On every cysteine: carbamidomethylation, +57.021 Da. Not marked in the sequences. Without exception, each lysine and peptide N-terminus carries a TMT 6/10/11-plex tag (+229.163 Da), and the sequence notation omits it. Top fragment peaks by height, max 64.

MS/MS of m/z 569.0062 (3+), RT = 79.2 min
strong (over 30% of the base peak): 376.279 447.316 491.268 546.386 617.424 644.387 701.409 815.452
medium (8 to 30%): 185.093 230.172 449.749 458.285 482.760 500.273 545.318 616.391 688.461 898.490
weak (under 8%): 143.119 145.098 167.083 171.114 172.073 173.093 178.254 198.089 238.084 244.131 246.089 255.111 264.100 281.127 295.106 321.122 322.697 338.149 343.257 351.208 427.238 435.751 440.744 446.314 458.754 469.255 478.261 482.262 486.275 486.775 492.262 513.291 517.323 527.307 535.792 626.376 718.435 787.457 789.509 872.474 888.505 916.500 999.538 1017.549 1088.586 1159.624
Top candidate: LDSVGNTTAAVAK
Conf.: firm
Modified residues: only the fixed ones
Calculated monoisotopic mass: 1703.9823 Da
Precursor error: +8.5 ppm
Share of listed intensity explained: 74%
Cleavages seen: 12 of 12
From protein: Putative K(+)-stimulated pyrophosphate-energized sodium pump (hppA, B8FXV7)
Location: 450-462
Neutral mass: 1703.997 Da
Annotation: 143.119 internal AV-CO; 145.098 internal TA-CO; 171.114 internal AV; 172.073 internal GN; 173.093 internal TA; 230.172 whole tag; 244.131 internal SVG; 343.257 b(1)+; 376.279 y(1)+; 447.316 y(2)+; 458.285 b(2)+; 517.323 a(3)+; 527.307 b(3)-H2O+; 545.318 b(3)+; 546.386 y(3)+; 616.391 a(4)+; 617.424 y(4)+; 626.376 b(4)-H2O+; 644.387 b(4)+; 688.461 y(5)+; 701.409 b(5)+; 787.457 a(6)+; 789.509 y(6)+; 815.452 b(6)+; 888.505 a(7)+; 898.490 b(7)-H2O+; 916.500 b(7)+; 999.538 b(8)-H2O+; 1017.549 b(8)+; 1088.586 b(9)+; 1159.624 b(10)+

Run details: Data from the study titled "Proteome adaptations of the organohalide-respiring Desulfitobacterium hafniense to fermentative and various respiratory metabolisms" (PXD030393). The origin of the sample is Desulfitobacterium hafniense DCB-2. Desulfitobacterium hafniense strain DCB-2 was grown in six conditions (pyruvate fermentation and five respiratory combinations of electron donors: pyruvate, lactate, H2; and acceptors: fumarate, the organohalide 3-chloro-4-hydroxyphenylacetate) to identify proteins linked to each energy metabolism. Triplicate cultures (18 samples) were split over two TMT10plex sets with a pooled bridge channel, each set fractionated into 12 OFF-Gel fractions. Sample details: strain: DCB-2; material: cells; extract: OFF-Gel peptide fraction; fraction: 03. The proteins underwent trypsin digestion. Recorded with HCD fragmentation (instrument: Orbitrap Fusion Lumos).